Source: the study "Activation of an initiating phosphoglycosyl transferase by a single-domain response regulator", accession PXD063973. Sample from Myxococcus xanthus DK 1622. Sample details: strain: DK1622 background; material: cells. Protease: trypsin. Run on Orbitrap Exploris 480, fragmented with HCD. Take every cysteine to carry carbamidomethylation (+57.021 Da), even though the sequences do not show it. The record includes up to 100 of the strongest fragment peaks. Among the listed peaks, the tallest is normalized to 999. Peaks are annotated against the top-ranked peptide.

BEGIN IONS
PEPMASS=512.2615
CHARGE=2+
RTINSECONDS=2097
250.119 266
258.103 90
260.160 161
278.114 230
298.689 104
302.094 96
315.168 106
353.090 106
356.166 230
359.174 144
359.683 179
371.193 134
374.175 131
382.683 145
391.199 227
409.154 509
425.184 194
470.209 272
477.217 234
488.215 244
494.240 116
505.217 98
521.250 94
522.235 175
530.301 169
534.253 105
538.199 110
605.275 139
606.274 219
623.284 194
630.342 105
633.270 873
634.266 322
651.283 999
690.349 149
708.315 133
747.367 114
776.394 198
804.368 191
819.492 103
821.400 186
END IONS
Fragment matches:
internal NY-CO: 250.119
y3: 260.160
internal NY: 278.114
b3-H2O: 356.166
internal IMN: 359.174
b3: 374.175
internal NYI: 391.199
internal MNY: 409.154
b4-H2O: 470.209
b4: 488.215
internal IMNY: 522.235
a5: 623.284
b5-H2O: 633.270
b5-NH3: 634.266
b5: 651.283
b7-NH3: 804.368
b7: 821.400
Peptide matches:
#1 EIMNYIGAL (0.98)
Calculated monoisotopic mass: 1022.5107 Da
Matched intensity: 62%
Bond coverage: 5 of 8
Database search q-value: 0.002
Taxon: Myxococcus xanthus
Precursor neutral mass: 1022.508 Da
Residues whose order the peaks leave open: E1-M3, A8-L9